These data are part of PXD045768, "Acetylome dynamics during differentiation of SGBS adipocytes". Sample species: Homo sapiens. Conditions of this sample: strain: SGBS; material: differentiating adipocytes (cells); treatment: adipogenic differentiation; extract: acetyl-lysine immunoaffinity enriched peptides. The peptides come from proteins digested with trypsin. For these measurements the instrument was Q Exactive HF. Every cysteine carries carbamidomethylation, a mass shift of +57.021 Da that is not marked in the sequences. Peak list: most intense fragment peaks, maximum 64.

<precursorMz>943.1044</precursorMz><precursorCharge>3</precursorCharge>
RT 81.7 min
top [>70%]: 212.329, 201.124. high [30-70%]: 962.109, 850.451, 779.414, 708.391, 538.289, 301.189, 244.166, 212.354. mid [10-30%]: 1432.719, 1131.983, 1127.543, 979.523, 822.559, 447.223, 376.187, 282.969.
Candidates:
#1 DIFAMDDKSENEPIENEAAK[+42.0106]YDLK [probable]
Mods: acetylation on K20
Formula: C122H187N29O46S
Error: +0.3 ppm
Explained intensity: 47%
Bonds covered: 8 of 23
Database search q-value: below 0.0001
Species: Homo sapiens
Peak assignments:
201.12	a2
376.19	b3
447.22	b4
538.29	y4
708.39	y5
779.41	y6
850.45	y7
979.52	y8
1432.72	y12